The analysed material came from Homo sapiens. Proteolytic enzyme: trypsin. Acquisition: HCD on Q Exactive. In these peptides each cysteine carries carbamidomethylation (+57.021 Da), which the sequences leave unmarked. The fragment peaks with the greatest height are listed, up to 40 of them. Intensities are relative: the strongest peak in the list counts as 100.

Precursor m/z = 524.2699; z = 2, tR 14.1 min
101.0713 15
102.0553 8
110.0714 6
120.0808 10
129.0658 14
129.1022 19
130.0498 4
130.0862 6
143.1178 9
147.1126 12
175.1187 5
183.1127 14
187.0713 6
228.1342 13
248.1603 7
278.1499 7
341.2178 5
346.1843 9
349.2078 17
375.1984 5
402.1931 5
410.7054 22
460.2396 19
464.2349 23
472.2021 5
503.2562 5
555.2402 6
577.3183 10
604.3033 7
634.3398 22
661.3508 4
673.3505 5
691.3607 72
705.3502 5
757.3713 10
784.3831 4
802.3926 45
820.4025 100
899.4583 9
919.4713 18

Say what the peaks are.
y1 = 147.1126, y2 = 248.1603, y3 = 349.2078, y4 = 464.2349, y5 = 577.3183, y6 = 634.3398, y7 = 691.3607, y7++ = 346.1843, y8 = 820.4025, y8++ = 410.7054, y9 = 919.4713, y9++ = 460.2396, b2 = 129.0658, b3 = 228.1342, y1-H2O = 129.1022, y1-NH3 = 130.0862, y7-H2O = 673.3505, y8-H2O = 802.3926, y8-NH3++ = 402.1931, a2 = 101.0713, internal Q[+0.9840]G = 187.0713

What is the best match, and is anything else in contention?
GAVQ[+0.9840]GGLDTTK (0.99)

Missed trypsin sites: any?
Count: 0.